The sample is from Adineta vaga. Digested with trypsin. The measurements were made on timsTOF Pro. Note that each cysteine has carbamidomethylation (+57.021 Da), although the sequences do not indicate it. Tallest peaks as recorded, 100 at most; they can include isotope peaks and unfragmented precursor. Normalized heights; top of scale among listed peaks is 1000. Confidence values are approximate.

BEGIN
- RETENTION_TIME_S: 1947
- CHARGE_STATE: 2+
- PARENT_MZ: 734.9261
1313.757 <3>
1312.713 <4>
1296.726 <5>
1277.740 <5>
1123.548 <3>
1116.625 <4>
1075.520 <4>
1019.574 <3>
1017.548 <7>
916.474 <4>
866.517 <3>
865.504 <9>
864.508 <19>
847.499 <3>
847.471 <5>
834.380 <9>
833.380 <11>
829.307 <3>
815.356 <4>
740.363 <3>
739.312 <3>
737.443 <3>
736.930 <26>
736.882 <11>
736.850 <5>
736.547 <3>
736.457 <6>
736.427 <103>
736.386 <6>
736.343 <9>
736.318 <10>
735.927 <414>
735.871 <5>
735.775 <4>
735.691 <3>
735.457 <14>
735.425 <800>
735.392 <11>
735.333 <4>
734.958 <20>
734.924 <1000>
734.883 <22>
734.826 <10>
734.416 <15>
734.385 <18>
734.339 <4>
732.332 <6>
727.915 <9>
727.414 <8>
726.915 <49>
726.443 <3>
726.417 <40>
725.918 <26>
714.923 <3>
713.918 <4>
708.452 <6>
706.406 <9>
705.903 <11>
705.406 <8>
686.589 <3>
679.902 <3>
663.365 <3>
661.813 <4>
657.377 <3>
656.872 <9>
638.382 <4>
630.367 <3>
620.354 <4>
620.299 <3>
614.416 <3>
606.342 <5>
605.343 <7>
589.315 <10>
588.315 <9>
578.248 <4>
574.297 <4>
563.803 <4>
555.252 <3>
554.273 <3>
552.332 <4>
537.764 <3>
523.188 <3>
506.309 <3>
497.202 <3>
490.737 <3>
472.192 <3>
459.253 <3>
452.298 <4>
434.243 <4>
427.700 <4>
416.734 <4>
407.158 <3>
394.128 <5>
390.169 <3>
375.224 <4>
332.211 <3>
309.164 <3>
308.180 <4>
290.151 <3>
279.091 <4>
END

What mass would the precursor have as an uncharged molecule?
Take the m/z, subtract 1.00728, multiply what remains by 2, and you get 1467.838 Da.

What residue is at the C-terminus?
That is arginine (R).

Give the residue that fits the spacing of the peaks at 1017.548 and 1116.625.
The step is 99.077; valine (V) has residue mass 99.068 and matches it.

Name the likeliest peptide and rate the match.
RPVVANVQPGYLR (99%)

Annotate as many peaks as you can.
416.73 is y7^2, 434.24 is y3-17, 452.30 is b4, 506.31 is b5-17, 588.32 is y5-17, 605.34 is y5, 606.34 is y5 13C, 620.35 is b6-17, 656.87 is y12^2, 657.38 is y12^2 13C, 725.92 is parent-18^2, 726.42 is parent-17^2, 726.92 is parent-17^2 13C, 727.41 is parent-17^2 13C2, 727.92 is parent-17^2 13C3, 734.92 is parent^2, 847.47 is b8-17, 864.51 is b8, 865.50 is b8 13C, 1017.55 is y9, 1116.63 is y10, 1312.71 is y12